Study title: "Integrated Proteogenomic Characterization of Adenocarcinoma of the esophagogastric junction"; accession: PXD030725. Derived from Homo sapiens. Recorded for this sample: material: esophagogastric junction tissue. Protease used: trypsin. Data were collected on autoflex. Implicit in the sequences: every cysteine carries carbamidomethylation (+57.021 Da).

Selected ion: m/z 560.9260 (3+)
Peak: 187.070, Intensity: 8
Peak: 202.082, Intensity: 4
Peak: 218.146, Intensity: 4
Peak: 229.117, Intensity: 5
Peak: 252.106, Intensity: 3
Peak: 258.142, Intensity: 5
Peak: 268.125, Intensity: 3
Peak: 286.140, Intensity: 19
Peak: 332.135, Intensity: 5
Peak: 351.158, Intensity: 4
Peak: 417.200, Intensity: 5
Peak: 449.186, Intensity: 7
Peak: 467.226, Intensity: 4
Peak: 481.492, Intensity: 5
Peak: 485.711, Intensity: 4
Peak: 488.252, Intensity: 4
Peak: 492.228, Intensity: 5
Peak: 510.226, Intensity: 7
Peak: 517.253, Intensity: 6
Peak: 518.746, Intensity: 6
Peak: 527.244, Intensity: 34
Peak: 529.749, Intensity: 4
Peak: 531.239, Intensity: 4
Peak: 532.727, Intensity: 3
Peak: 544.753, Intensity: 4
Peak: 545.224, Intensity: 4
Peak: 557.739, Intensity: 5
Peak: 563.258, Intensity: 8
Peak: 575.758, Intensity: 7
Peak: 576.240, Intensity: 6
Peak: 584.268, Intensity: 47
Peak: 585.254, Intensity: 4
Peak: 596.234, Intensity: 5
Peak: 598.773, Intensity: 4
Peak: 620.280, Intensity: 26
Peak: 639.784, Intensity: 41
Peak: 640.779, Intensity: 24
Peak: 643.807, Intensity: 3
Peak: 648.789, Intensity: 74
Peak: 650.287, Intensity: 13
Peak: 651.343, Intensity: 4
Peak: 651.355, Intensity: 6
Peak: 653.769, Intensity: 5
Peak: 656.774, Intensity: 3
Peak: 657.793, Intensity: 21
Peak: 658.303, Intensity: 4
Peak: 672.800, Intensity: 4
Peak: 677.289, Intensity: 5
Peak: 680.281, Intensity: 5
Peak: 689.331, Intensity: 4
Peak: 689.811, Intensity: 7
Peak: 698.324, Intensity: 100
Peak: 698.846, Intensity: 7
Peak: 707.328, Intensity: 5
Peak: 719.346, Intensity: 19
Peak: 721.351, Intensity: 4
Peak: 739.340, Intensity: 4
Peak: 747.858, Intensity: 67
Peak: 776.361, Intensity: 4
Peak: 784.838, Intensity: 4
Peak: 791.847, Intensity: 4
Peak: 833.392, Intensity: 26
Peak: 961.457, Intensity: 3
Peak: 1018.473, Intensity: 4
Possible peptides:
  GEVVENT[Dehydrated]HNVGAGGCAK, 85%
PTMs: dehydration on T7 | Calculated monoisotopic mass: 1679.7686 Da | Error: -7.4 ppm | Share of listed intensity explained: 69% | Bond coverage: 11 of 16 | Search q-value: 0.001 | From protein: Gastrokine-2 (GKN2, Q86XP6) | Location: 151-167 | Order not shown by the fragments: G1-E2, T7-H8, G13-C15, A16-K17
Fragment ions:
Peak: 187.070, Intensity: 8 b2
Peak: 202.082, Intensity: 4 ?
Peak: 218.146, Intensity: 4 y2
Peak: 229.117, Intensity: 5 int EV
Peak: 252.106, Intensity: 3 ?
Peak: 258.142, Intensity: 5 a3
Peak: 268.125, Intensity: 3 b3-H2O
Peak: 286.140, Intensity: 19 b3
Peak: 332.135, Intensity: 5 ?
Peak: 351.158, Intensity: 4 ?
Peak: 417.200, Intensity: 5 y9++
Peak: 449.186, Intensity: 7 int NT[Dehydrated]HN
Peak: 467.226, Intensity: 4 ?
Peak: 481.492, Intensity: 5 ?
Peak: 485.711, Intensity: 4 ?
Peak: 488.252, Intensity: 4 ?
Peak: 492.228, Intensity: 5 y5
Peak: 510.226, Intensity: 7 ?
Peak: 517.253, Intensity: 6 ?
Peak: 518.746, Intensity: 6 ?
Peak: 527.244, Intensity: 34 y11++
Peak: 529.749, Intensity: 4 ?
Peak: 531.239, Intensity: 4 ?
Peak: 532.727, Intensity: 3 ?
Peak: 544.753, Intensity: 4 ?
Peak: 545.224, Intensity: 4 ?
Peak: 557.739, Intensity: 5 ?
Peak: 563.258, Intensity: 8 y6
Peak: 575.758, Intensity: 7 y12-NH3++
Peak: 576.240, Intensity: 6 ?
Peak: 584.268, Intensity: 47 y12++
Peak: 585.254, Intensity: 4 ?
Peak: 596.234, Intensity: 5 ?
Peak: 598.773, Intensity: 4 ?
Peak: 620.280, Intensity: 26 y7
Peak: 639.784, Intensity: 41 y13-H2O++
Peak: 640.779, Intensity: 24 ?
Peak: 643.807, Intensity: 3 ?
Peak: 648.789, Intensity: 74 y13++
Peak: 650.287, Intensity: 13 ?
Peak: 651.343, Intensity: 4 ?
Peak: 651.355, Intensity: 6 ?
Peak: 653.769, Intensity: 5 ?
Peak: 656.774, Intensity: 3 ?
Peak: 657.793, Intensity: 21 ?
Peak: 658.303, Intensity: 4 ?
Peak: 672.800, Intensity: 4 ?
Peak: 677.289, Intensity: 5 ?
Peak: 680.281, Intensity: 5 ?
Peak: 689.331, Intensity: 4 ?
Peak: 689.811, Intensity: 7 y14-NH3++
Peak: 698.324, Intensity: 100 y14++
Peak: 698.846, Intensity: 7 ?
Peak: 707.328, Intensity: 5 ?
Peak: 719.346, Intensity: 19 y8
Peak: 721.351, Intensity: 4 ?
Peak: 739.340, Intensity: 4 y15-NH3++
Peak: 747.858, Intensity: 67 y15++
Peak: 776.361, Intensity: 4 ?
Peak: 784.838, Intensity: 4 ?
Peak: 791.847, Intensity: 4 ?
Peak: 833.392, Intensity: 26 y9
Peak: 961.457, Intensity: 3 ?
Peak: 1018.473, Intensity: 4 ?